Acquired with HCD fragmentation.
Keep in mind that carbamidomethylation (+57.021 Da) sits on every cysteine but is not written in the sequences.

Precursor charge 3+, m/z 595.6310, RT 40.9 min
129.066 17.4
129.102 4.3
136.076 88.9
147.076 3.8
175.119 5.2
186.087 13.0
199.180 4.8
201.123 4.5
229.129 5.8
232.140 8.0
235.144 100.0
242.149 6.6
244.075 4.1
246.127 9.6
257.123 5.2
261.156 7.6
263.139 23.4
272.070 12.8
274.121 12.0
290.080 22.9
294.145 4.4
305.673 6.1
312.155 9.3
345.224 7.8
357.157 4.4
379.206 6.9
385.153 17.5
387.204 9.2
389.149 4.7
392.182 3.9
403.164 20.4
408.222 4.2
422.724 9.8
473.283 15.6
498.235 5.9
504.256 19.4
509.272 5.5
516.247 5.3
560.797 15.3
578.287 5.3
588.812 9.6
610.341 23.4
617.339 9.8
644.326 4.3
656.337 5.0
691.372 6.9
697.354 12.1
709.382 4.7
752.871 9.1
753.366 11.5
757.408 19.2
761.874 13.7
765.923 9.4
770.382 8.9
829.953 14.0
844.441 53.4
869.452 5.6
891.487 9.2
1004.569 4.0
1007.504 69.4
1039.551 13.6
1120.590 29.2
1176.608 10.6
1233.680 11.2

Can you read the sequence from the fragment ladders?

Precursor m/z 595.6310 at 3+ works out to 1783.871 Da neutral mass.

Stepping through the y ions from the C-terminus, beginning from water plus a proton (19.018):
y1 175.119: +156.101 = R
y2 232.140: +57.021 = G
y3 345.224: +113.084 = L/I
y4 473.283: +128.059 = Q
y5 610.341: +137.058 = H
y6 757.408: +147.067 = F
y7 844.441: +87.033 = S
y8 1007.504: +163.063 = Y
y9 1120.590: +113.086 = L/I
y10 1233.680: +113.090 = L/I
Gap between the last y ion and the whole peptide (MH+): 551.20 = a stretch of undetermined residues

b series (read from the N-terminus; start 1.007, a proton):
b2 263.139: +262.132 = a gap that fits V + Y (order open)
b3 392.182: +129.043 = E

The complement of y 1233.680 lies 160.02 from b 392.182: C(+57.02)

What the steps support is <gap 262.132>ECLLYSFHQLGR; they leave the rest open. L stands for leucine or isoleucine, which have the same mass.

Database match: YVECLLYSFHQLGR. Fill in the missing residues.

YV weighs 262.132, for the gap of 262.132.
Its calculated mass is 1783.872 Da, and the precursor gives 1783.871.

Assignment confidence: confident
Fragment matches: immonium Y (136.076), y(1) (175.119), y(2) (232.140), a(2) (235.144), int. QL (242.149), int. CL-CO (246.127), b(2) (263.139), int. EC-H2O (272.070), int. CL (274.121), int. EC (290.080), y(5) 2+ (305.673), y(3) (345.224), y(6) 2+ (379.206), int. ECL-H2O (385.153), int. CLL (387.204), int. VEC (389.149), b(3) (392.182), int. ECL (403.164), y(7) 2+ (422.724), y(4) (473.283), y(8) 2+ (504.256), int. ECLL (516.247), y(9) 2+ (560.797), y(5) (610.341), y(10) 2+ (617.339), y(11) 2+ (697.354), y(12)-H2O 2+ (752.871), y(12)-NH3 2+ (753.366), y(6) (757.408), y(12) 2+ (761.874), y(7) (844.441), y(8) (1007.504), y(9) (1120.590), y(10) (1233.680)
Looks chimeric with: GAGALLQHGLVNFTFNK, 3+, precursor 596.32. Ions: b(2) (129.066), b(3) (186.087), b(4) (257.123), y(2) (261.156), y(3) (408.222), y(4) (509.272), y(5) (656.337), y(6) (770.382), y(7) (869.452), y(9) (1039.551), y(10) (1176.608)